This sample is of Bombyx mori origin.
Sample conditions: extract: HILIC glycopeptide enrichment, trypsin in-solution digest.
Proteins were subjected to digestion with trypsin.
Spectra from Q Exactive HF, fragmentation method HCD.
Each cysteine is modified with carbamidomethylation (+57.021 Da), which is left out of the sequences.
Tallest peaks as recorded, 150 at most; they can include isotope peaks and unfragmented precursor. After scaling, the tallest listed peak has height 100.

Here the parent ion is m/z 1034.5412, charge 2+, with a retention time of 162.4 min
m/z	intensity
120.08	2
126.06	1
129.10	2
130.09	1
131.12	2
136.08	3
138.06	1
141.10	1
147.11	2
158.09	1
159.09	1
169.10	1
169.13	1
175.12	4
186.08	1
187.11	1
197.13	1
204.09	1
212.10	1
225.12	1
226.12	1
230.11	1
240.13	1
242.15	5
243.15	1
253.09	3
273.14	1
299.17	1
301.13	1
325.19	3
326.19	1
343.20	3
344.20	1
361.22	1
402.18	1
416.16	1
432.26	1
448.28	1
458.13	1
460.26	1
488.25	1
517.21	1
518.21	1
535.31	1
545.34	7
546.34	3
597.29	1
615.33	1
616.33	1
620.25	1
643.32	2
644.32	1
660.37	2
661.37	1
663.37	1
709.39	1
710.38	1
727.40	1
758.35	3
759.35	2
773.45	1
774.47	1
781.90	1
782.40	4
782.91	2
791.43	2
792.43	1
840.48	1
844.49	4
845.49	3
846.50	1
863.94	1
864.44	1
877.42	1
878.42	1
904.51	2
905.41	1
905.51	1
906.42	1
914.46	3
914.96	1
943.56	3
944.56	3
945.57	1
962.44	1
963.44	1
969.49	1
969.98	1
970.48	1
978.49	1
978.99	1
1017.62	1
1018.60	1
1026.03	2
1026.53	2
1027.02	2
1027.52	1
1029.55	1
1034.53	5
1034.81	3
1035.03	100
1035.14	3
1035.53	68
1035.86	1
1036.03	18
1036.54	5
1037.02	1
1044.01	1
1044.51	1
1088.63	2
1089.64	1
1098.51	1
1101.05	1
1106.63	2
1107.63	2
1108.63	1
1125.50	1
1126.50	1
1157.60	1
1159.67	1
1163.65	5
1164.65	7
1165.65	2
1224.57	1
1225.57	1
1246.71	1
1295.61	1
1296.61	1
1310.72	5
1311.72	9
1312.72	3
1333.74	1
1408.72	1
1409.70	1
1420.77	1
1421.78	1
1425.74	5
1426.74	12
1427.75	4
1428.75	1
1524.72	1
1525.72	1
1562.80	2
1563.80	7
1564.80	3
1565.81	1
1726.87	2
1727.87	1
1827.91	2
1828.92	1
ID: IQTYHDFGYVALDIASVR
ID confidence: confident, 99%
Modified residues: none
Formula: C95H142N24O28
Calculated monoisotopic mass: 2067.0425 Da
Intensity explained: 26%
Organism: Bombyx mori
Residues whose order the peaks leave open: I1-Q2, S16-V17
Peaks accounted for:
120.08	imm F
136.08	imm Y
158.09	y1-NH3
175.12	y1
225.12	b2-NH3
242.15	b2
243.15	b2 iso1
325.19	b3-H2O
326.19	b3-H2O iso1
343.20	b3
344.20	b3 iso1
361.22	y3
402.18	int TYH
416.16	int YHD
432.26	y4
488.25	b4-H2O
517.21	int TYHD
518.21	int TYHD iso1
545.34	y5
546.34	y5 iso1
615.33	a5
616.33	a5 iso1
643.32	b5
644.32	b5 iso1
660.37	y6
661.37	y6 iso1
758.35	b6
759.35	b6 iso1
773.45	y7
781.90	y14²⁺
844.49	y8
845.49	y8 iso1
846.50	y8 iso2
877.42	a7
878.42	a7 iso1
905.41	b7
906.42	b7 iso1
943.56	y9
944.56	y9 iso1
945.57	y9 iso2
962.44	b8
963.44	b8 iso1
1034.53	precursor²⁺
1106.63	y10
1107.63	y10 iso1
1108.63	y10 iso2
1125.50	b9
1126.50	b9 iso1
1163.65	y11
1164.65	y11 iso1
1165.65	y11 iso2
1224.57	b10
1295.61	b11
1310.72	y12
1408.72	y13-NH3
1425.74	y13
1562.80	y14
Probably mixed in: QKDELIIEGNSLEDVSSSAALIQQSTTVK, 3+, precursor 1035.22. Ions: y1 147.11, y4 448.28, y5 535.31, y6 663.37, b6 727.40, y7 791.43, b7 840.48, y8 904.51, y10 1088.63, y11 1159.67, y12 1246.71, y13 1333.74, y14 1420.77